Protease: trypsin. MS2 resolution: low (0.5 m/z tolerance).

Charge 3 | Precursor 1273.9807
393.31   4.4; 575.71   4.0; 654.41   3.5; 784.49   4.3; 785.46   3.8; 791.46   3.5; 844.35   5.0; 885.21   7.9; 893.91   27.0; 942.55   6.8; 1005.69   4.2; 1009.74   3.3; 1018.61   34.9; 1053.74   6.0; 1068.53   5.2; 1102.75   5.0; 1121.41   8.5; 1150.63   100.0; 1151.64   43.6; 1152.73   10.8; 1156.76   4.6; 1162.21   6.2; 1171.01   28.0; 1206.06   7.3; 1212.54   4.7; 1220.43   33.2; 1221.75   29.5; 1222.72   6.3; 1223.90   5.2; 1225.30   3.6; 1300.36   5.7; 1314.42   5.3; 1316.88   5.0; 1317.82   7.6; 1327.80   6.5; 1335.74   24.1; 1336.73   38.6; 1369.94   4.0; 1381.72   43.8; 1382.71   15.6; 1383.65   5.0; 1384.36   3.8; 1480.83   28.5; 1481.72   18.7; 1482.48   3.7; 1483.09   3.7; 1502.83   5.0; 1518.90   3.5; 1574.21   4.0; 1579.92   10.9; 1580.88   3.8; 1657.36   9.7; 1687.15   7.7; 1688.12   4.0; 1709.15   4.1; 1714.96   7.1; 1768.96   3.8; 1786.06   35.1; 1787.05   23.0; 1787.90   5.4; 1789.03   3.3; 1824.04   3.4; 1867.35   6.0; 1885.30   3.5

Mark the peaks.
  1150.63 y10
  1381.72 y12
  1151.64 y10 iso1
  1786.06 b16
  1220.43 b23^2+
  1221.75 y11
  1480.83 y13
  1171.01 b22^2+
  893.91 b16^2+
  1335.74 b25^2+
  1787.05 b16 iso1
  1481.72 y13 iso1
  1382.71 y12 iso1
  1579.92 y14
  1121.41 b21^2+
  942.55 b8
  1222.72 y11 iso1
  1053.74 y9
  1316.88 b11
  1102.75 b9
  393.31 y3
  784.49 y6
  1768.96 b16-17
  1384.36 b26^2+
  1580.88 y14 iso1
  1518.90 b29^2+

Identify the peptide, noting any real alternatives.
1. KKC(cam)LGELIC(cam)TLNAANVPAGTEVVC(cam)APPTAYIDFAR | confident, 99%

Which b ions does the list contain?
b8, b9, b11, b16, b21, b22, b23, b25, b26 and b29.

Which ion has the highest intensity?
At m/z 1150.63: y10, corresponding to the last 10 residues (PPTAYIDFAR), charge 1+.